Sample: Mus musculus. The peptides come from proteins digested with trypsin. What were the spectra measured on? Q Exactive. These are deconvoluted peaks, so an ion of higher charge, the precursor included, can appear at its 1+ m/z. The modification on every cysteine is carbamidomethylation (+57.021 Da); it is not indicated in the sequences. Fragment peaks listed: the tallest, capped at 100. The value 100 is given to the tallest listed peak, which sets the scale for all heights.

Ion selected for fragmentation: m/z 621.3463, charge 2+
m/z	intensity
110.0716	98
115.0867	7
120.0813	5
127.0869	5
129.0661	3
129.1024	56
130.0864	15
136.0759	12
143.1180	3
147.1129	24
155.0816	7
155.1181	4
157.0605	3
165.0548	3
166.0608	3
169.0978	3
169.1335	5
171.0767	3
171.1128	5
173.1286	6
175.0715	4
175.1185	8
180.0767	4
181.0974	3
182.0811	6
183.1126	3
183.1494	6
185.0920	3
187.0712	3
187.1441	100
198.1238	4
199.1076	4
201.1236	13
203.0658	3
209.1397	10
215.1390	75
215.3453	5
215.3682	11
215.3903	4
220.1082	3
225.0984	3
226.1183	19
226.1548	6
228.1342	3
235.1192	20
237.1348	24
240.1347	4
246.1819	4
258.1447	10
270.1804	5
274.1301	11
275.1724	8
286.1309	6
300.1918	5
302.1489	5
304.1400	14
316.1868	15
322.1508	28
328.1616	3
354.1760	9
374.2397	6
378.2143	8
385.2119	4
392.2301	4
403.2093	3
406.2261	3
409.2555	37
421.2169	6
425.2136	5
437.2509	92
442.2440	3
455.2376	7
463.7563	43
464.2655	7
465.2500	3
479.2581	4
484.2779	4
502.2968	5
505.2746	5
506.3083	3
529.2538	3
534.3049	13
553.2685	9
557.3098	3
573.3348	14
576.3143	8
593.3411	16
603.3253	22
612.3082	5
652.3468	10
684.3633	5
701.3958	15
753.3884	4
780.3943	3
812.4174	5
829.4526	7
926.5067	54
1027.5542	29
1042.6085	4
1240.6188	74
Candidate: TLTPQQAQVQK
How sure: 0.99
Not ruled out: none
Modified residues: none
Formula: C53H92N16O18
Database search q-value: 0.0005
Protein match: Protein FAM186A (FAM186A, Q9D9R9)
Measured neutral mass: 1240.678 Da
Peptide ends: one end was not made by the enzyme
Order taken from the database: T1-L2
Explained peaks: {"y1": 147.11, "y2": 275.17, "y3": 374.24, "y4": 502.30, "y5": 573.33, "y6": 701.40, "y7": 829.45, "y8": 926.51, "y8 2+": 463.76, "y9": 1027.55, "b2": 215.14, "b3": 316.19, "y1-H2O": 129.10, "y1-NH3": 130.09, "y2-NH3": 258.14, "y6-NH3": 684.36, "y9-H2O 2+": 505.27, "a2": 187.14, "internal-QQA": 328.16, "internal-PQQ": 354.18, "internal-PQQA": 425.21}